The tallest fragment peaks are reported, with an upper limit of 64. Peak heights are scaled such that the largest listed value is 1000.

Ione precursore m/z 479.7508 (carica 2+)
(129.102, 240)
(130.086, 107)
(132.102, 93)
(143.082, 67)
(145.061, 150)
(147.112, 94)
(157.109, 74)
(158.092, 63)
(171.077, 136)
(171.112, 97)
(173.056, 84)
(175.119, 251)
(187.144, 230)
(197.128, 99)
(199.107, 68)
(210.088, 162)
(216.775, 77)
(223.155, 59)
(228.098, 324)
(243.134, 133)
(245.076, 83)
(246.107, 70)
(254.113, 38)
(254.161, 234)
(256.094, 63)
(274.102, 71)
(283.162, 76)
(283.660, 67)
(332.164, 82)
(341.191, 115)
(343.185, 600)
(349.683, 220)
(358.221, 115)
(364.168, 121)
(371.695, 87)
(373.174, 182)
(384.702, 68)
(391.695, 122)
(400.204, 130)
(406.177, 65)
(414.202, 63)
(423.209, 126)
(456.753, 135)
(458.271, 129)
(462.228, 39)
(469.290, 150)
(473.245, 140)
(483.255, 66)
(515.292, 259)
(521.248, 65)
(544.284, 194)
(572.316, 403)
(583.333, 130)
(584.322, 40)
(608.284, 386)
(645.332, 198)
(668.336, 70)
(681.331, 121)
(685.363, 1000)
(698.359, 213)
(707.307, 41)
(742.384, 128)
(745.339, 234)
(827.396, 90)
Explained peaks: 132.102 = y1+, 254.161 = b2+, 341.191 = b3+, 469.290 = b4+, 583.333 = b5+, 698.359 = b6+, 349.683 = b6++, 827.396 = b7+, 414.202 = b7++, 243.134 = y2-H2O+, 283.162 = b5-H2O++, 283.660 = b5-NH3++, 681.331 = b6-NH3+
Ranking:
1. RPSKNDEL, near certain, 99%
PTMs: none; Theoretical neutral mass: 957.4880 Da; Precursor mass error: -0.9 ppm; Cleavages seen: 6 of 7; Protein: Hypoxia up-regulated protein 1 (Hyou1, Q9JKR6); Location: 992-999; Order not fixed by the main ion series: R1-P2
Another precursor seems to contribute: SGAPTAGPGSR, charge 2, m/z 479.24; its peaks: 145.061 = b2+, 175.119 = y1+, 473.245 = y5+, 544.284 = y6+, 645.332 = y7+, 742.384 = y8+

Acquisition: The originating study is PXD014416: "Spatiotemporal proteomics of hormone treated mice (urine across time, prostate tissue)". The analysed material came from Mus musculus. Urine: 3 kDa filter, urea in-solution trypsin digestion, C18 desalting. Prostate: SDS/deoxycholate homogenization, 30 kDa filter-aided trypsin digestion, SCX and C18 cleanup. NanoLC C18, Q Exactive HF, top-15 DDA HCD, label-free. Digest: trypsin. These are HCD spectra.